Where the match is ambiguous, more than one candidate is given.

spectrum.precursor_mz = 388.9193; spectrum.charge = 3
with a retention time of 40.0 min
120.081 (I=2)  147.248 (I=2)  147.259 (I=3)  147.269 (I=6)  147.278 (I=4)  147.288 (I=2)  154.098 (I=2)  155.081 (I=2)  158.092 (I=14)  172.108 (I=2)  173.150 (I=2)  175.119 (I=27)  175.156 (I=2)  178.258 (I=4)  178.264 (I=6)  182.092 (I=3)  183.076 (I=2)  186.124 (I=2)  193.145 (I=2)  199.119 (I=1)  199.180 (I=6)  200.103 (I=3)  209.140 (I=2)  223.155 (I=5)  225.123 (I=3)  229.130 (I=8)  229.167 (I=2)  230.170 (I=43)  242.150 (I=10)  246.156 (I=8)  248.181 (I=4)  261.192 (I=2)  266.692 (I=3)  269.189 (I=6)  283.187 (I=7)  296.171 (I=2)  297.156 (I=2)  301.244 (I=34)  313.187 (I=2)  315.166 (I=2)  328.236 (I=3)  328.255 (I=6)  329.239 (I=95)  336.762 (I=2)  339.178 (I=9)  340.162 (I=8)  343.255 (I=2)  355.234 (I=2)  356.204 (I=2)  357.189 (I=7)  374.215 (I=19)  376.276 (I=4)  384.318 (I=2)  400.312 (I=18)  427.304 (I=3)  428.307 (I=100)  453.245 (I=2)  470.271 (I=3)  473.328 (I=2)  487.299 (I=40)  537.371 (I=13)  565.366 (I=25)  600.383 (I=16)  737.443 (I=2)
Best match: [+229.1629]-VVHIIQAR (very strong)
Molecular formula: C50[13C]4H94N15[15N]O12
Precursor error: +1.6 ppm
Backbone bonds with an ion: 7 of 7
Precursor neutral mass: 1163.736 Da
Order not shown by the fragments: none
Peak labels: 158.09 [y1-NH3], 172.11 [internal QA-CO], 175.12 [y1], 200.10 [internal QA], 229.13 [y2-NH3], 230.17 [cleaved tag], 242.15 [internal IQ], 246.16 [y2], 283.19 [b3²⁺], 301.24 [a1], 313.19 [internal IQA], 329.24 [b1], 355.23 [internal IIQ], 356.20 [y3-H2O], 357.19 [y3-NH3], 374.22 [y3], 400.31 [a2], 428.31 [b2], 470.27 [y4-NH3], 487.30 [y4], 537.37 [a3], 565.37 [b3], 600.38 [y5], 737.44 [y6]

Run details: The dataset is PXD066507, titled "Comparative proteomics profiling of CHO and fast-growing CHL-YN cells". Organism(s): Cricetulus griseus. The protease here was trypsin. Mass spectrometer: Orbitrap Fusion Lumos. Fragmentation method: HCD.